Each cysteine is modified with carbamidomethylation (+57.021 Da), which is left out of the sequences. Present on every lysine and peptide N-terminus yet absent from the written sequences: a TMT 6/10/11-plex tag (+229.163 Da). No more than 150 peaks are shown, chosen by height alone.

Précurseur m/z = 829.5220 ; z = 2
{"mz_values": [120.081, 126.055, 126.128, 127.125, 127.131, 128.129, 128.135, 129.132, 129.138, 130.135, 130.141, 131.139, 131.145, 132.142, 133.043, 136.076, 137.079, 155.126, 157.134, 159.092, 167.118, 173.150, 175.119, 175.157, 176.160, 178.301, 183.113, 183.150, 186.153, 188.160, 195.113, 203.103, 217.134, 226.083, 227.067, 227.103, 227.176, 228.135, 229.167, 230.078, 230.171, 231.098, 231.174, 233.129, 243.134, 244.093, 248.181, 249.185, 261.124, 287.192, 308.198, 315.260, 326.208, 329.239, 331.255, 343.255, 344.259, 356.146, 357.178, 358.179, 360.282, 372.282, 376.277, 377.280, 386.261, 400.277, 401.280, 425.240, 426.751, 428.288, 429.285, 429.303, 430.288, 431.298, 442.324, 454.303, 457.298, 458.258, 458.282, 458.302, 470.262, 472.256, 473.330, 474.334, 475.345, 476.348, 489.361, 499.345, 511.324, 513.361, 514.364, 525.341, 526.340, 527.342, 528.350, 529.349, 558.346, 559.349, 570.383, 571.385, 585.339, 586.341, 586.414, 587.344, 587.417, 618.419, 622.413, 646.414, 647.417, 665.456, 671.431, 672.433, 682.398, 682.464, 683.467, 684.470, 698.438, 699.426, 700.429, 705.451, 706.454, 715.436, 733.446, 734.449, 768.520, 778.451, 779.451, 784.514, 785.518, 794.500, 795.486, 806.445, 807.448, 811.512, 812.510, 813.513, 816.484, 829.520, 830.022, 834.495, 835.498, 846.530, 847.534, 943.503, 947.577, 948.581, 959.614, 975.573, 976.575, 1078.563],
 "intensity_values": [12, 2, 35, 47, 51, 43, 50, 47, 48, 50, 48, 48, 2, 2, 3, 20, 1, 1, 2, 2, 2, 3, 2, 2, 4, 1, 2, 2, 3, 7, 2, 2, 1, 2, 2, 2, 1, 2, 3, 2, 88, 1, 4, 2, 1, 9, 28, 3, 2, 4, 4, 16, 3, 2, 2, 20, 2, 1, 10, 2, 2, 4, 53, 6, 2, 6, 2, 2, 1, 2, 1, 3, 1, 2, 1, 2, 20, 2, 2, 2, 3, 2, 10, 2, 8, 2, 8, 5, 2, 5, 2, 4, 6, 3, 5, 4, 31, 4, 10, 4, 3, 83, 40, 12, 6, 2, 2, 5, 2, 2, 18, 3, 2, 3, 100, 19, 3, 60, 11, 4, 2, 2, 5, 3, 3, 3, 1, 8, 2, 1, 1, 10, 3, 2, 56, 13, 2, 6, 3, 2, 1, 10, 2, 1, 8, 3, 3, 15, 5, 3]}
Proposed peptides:
1) LNEILYPPLK | 99%
Formula: C74[13C]8H134N14[15N]2O19
Monoisotopic mass: 1657.0220 Da
Backbone bonds with an ion: 9 of 9
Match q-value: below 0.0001
Fragment assignments:
reporter ion	126.128
reporter ion	127.125
reporter ion	127.131
reporter ion	128.129
reporter ion	128.135
reporter ion	129.132
reporter ion	129.138
reporter ion	130.135
reporter ion	130.141
reporter ion	131.139
reporter ion	131.145
reporter ion M+1	132.142
imm Y	136.076
imm Y M+1	137.079
internal-PP-CO	167.118
internal-PP	195.113
internal-NE-H2O	226.083
internal-IL	227.176
cleaved tag	230.171
cleaved tag M+1	231.174
internal-YP-CO	233.129
internal-EI	243.134
internal-NE	244.093
internal-YP	261.124
internal-PPL	308.198
a1	315.260
b1	343.255
b1 M+1	344.259
internal-NEI	357.178
internal-YPP	358.179
y1	376.277
y1 M+1	377.280
a2	429.303
b2	457.298
b2 M+1	458.302
internal-NEIL	470.262
y2	489.361
a3	558.346
a3 M+1	559.349
b3	586.341
y3	586.414
b3 M+1	587.344
y3 M+1	587.417
y4-H2O	665.456
a4	671.431
a4 M+1	672.433
b4-NH3	682.398
y4	683.467
y4 M+1	684.470
b4	699.426
b4 M+1	700.429
a5	784.514
a5 M+1	785.518
b5-H2O	794.500
b5-NH3	795.486
b5	812.510
b5 M+1	813.513
precursor++	829.520
precursor++ M+1	830.022
y5	846.530
y5 M+1	847.534
a6	947.577
a6 M+1	948.581
y6	959.614
b6	975.573
b6 M+1	976.575

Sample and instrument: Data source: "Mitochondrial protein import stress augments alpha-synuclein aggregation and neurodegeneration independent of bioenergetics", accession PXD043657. The sample was sourced from Mus musculus. The sample: material: spinal cord, Triton X-100 insoluble fraction; extract: 0.5% Triton X-100 insoluble fraction. Digested with trypsin. MS/MS acquired on Orbitrap Fusion Lumos.